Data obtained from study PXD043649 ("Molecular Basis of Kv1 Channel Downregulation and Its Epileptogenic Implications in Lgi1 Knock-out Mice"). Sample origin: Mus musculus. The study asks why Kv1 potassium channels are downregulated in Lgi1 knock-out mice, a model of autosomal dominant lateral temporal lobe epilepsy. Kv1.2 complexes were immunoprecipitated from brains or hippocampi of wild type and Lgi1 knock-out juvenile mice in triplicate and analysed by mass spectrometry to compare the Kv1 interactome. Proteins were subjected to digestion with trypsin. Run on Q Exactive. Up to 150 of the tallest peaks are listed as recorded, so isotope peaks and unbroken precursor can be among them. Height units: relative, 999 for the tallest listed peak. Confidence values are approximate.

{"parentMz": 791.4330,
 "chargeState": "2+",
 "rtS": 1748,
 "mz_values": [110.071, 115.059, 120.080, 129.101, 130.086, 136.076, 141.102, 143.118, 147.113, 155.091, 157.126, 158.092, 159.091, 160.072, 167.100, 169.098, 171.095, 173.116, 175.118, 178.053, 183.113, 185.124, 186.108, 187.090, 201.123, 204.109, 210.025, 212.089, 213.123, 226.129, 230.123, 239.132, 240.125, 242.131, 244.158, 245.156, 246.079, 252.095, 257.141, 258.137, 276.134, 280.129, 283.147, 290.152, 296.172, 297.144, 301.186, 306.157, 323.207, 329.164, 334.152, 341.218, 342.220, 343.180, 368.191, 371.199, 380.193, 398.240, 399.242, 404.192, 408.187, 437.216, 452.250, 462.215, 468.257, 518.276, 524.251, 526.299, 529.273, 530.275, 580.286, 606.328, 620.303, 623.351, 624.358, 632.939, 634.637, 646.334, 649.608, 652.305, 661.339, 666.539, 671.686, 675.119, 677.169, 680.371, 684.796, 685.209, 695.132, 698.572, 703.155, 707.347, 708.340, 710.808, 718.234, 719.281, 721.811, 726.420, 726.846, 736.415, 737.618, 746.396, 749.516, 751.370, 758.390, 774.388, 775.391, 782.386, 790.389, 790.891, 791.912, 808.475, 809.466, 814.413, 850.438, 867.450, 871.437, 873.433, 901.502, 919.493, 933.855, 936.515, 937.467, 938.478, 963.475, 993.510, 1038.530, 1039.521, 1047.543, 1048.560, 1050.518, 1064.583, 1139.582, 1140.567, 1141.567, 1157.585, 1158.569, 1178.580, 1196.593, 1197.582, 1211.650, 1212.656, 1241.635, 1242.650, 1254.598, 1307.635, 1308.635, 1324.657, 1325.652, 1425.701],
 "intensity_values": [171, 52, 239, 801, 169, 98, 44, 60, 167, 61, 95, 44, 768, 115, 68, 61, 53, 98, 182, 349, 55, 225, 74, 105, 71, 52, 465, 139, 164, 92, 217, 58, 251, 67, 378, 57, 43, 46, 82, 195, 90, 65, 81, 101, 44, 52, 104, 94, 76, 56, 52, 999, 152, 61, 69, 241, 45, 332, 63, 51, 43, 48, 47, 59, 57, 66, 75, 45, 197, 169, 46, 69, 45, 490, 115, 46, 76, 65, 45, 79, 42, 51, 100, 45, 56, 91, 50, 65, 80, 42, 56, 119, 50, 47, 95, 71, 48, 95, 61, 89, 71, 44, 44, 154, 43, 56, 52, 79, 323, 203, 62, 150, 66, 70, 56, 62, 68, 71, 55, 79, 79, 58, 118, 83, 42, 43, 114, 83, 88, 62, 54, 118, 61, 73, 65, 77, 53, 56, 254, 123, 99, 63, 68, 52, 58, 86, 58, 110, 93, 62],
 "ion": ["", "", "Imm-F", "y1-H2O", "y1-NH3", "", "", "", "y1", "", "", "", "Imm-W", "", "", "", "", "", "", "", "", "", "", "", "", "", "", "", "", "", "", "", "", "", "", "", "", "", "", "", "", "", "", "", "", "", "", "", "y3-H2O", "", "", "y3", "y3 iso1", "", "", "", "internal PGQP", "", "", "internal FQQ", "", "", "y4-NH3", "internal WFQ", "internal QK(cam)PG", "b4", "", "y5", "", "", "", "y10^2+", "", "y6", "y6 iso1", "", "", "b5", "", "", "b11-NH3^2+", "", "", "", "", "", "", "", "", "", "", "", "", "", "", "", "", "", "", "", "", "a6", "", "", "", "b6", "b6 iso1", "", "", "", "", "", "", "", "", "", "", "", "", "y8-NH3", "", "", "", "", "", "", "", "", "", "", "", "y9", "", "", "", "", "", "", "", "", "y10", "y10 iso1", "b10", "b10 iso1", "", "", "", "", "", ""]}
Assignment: LAWFQQK(cam)PGQPPK
Reliability: 75%
Neutral mass: 1580.851 Da